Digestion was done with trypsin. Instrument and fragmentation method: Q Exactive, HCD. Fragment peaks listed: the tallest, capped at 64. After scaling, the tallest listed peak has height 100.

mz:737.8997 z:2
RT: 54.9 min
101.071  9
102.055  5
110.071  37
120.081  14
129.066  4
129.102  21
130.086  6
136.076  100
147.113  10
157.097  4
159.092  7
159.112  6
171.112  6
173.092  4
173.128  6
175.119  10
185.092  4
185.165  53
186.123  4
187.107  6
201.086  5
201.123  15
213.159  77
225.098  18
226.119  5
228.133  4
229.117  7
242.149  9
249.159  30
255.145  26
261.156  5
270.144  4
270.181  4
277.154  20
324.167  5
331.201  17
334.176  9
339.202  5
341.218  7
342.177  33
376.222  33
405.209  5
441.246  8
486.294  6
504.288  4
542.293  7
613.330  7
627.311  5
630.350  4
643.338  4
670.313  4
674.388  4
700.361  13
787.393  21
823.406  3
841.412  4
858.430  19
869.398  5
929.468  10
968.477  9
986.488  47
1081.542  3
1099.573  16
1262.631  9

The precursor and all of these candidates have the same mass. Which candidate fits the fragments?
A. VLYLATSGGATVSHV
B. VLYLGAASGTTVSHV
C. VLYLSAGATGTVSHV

Best fit: B

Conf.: confident, 99%
Ion assignments: 101.071 = GA-CO internal | 110.071 = immonium H | 129.066 = GA internal | 136.076 = immonium Y | 159.112 = VS-CO internal | 171.112 = LG internal | 173.128 = TV-CO internal | 185.165 = a_2 | 187.107 = VS internal | 201.123 = TV internal | 213.159 = b_2 | 225.098 = SH internal | 242.149 = LGA internal | 249.159 = LY-CO internal | 255.145 = y_2 | 277.154 = LY internal | 324.167 = y_3-H2O | 334.176 = YLG internal | 342.177 = y_3 | 376.222 = b_3 | 405.209 = YLGA internal | 441.246 = y_4 | 542.293 = y_5 | 643.338 = y_6 | 700.361 = y_7 | 787.393 = y_8 | 858.430 = y_9 | 929.468 = y_10 | 968.477 = y_11-H2O | 986.488 = y_11 | 1099.573 = y_12 | 1262.631 = y_13